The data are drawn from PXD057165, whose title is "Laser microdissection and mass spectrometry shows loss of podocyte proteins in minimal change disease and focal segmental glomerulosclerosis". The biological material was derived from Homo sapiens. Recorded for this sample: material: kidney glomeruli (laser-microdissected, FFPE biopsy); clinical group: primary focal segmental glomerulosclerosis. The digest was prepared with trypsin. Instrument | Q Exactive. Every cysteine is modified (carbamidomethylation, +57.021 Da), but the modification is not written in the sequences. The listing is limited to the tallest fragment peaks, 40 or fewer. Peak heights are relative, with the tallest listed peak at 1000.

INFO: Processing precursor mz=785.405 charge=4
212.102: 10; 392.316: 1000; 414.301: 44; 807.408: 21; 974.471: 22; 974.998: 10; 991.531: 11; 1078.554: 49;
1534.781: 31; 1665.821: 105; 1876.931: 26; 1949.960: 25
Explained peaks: no ion series assigned
Ranked matches: unassigned